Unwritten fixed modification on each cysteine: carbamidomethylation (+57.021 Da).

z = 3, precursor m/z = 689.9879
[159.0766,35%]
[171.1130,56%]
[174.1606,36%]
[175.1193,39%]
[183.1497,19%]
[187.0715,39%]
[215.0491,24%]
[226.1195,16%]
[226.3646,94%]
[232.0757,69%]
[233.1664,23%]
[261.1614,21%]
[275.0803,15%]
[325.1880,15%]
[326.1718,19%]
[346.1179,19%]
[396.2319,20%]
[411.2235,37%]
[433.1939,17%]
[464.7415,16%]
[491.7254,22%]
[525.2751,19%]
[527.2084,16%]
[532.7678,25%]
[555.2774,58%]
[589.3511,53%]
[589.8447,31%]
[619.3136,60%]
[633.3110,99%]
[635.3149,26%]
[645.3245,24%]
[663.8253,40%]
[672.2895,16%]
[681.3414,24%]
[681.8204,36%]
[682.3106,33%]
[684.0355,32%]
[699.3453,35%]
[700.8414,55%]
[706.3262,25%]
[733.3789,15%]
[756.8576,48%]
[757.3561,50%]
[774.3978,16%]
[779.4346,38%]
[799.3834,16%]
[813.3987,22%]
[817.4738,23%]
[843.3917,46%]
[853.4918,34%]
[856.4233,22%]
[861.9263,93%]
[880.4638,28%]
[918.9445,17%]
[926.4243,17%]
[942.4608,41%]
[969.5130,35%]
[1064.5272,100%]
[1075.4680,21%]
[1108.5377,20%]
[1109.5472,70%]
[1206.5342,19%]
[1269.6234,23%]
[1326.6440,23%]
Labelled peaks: 175.1193 = y1 | 226.1195 = int. AGP | 232.0757 = b2 | 325.1880 = int. NPL | 326.1718 = int. PLD | 346.1179 = b3 | 635.3149 = y12 2+ | 663.8253 = y13 2+ | 681.8204 = b13 2+ | 699.3453 = y14 2+ | 706.3262 = y7 | 756.8576 = y15 2+ | 757.3561 = y15 2+ M+1 | 813.3987 = y16 2+ | 843.3917 = y8 | 861.9263 = y17 2+ | 918.9445 = y18 2+ | 942.4608 = y9 | 1269.6234 = y12 | 1326.6440 = y13
Proposed sequence: ACNPLDAGPMVVHCSAGVGR (near certain, 99%)
PTMs: only the fixed ones | Chemical formula: C84H138N28O27S3 | Precursor error: -1.4 ppm | Matched intensity: 32% | Bond coverage: 11 of 19 | Protein: Receptor-type tyrosine-protein phosphatase F (PTPRF, P10586) | Protein positions: 1535-1554 | Measured neutral mass: 2066.942 Da

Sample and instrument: The material is from Homo sapiens. Recorded for this sample: strain: MCF7; material: cells; extract: pan-14-3-3 immunoprecipitation. Cleaved with trypsin. Instrument and fragmentation method: Orbitrap Exploris 480, HCD.